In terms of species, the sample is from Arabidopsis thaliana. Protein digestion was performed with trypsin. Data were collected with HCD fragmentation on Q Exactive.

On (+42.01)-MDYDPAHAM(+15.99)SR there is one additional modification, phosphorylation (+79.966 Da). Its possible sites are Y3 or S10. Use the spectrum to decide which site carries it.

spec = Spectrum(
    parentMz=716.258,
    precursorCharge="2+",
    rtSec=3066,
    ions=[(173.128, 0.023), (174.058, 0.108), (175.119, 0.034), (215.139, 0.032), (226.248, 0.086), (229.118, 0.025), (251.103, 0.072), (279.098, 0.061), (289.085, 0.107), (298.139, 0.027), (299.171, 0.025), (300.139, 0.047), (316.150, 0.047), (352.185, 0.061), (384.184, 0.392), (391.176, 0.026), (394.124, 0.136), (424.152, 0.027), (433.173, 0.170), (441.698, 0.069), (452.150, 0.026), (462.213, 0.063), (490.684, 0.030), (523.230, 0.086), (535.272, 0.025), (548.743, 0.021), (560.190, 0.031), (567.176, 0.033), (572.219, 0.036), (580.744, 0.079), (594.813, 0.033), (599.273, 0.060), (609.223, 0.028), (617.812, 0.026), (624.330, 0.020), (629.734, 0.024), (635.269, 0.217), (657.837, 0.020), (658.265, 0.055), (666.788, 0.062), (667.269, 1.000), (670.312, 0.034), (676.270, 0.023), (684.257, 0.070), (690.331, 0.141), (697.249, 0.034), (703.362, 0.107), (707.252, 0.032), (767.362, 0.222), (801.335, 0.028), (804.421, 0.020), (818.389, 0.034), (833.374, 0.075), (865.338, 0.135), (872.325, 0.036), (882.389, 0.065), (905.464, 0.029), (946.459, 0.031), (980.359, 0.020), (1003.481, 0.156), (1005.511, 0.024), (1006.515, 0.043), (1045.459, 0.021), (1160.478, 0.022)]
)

The assignment to S10 agrees with y7(2+) at 433.173, y7 at 865.338 and b7 at 872.325, while the assignment to Y3 does not. The site is S10, that is, (+42.01)-MDYDPAHAM(+15.99)S(+79.97)R.

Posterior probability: 99%
Fragment ions: b1 = 174.058; y1 = 175.119; internal DY-28 = 251.103; internal DY = 279.098; b2 = 289.085; y5-98(2+) = 300.139; y7-98(2+) = 384.184; y3-98 = 391.176; internal DYD = 394.124; a3 = 424.152; y7(2+) = 433.173; y8-98(2+) = 441.698; b3 = 452.150; y4-98 = 462.213; y8(2+) = 490.684; y9-98(2+) = 523.230; y4 = 560.190; b4 = 567.176; y9(2+) = 572.219; y10-98(2+) = 580.744; y5-98 = 599.273; y10(2+) = 629.734; precursor-98(2+) = 667.269; y6-98 = 670.312; precursor-64(2+) = 684.257; y5 = 697.249; precursor-18(2+) = 707.252; y7-98 = 767.362; y7-64 = 801.335; y7 = 865.338; b7 = 872.325; y8-98 = 882.389; y8 = 980.359; y9-98 = 1045.459; y10-98 = 1160.478